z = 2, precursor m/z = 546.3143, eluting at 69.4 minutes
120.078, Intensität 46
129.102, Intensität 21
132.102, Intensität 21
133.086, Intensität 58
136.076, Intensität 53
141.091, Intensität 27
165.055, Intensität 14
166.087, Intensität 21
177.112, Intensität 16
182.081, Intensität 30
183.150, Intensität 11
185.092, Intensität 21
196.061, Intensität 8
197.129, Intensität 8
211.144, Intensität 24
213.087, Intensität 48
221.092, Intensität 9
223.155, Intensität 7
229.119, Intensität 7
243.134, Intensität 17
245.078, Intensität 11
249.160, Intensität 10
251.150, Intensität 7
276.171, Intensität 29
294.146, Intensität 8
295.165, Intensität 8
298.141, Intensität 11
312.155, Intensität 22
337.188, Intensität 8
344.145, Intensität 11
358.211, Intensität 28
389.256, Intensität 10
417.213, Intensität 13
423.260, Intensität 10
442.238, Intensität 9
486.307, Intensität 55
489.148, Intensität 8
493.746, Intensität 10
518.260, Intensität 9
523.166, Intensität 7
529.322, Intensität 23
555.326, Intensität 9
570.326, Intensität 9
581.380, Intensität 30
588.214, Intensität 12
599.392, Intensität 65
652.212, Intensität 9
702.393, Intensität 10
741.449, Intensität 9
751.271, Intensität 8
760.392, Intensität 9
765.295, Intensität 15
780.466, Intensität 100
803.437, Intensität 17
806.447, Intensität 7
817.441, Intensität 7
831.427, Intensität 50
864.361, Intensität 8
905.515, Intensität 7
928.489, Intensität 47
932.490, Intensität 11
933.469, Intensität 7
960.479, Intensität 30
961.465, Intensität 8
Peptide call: DPVPLFKIY
Conf.: 0.99
Intensity explained: 37%
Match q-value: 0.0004
Protein: Large ribosomal subunit protein bL28m (MRPL28, Q13084)
Residues: 222-230
Measured neutral mass: 1090.614 Da
Residues whose order the peaks leave open: D1-P2, P4-L5
Ions assigned: 136.08 (Y immonium) | 182.08 (y1) | 185.09 (a2) | 213.09 (b2) | 294.15 (b3-H2O) | 295.17 (y2) | 312.16 (b3) | 358.21 (PLF internal) | 389.26 (LFK internal) | 423.26 (y3) | 486.31 (PLFK internal) | 570.33 (y4) | 599.39 (PLFKI internal) | 780.47 (y6)

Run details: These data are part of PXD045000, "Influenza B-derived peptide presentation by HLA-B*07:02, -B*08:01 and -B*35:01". This one is from Homo sapiens. The sample: strain: C1R.B*35:01; material: B-lymphoblastoid cells; genotype: transfected with HLA-B*35:01; treatment: uninfected; extract: HLA class I peptides immunopurified with W6/32 antibody; fraction: pool 4. Note that the peptides were measured with no protease digestion. The mass spectrometer was Q Exactive.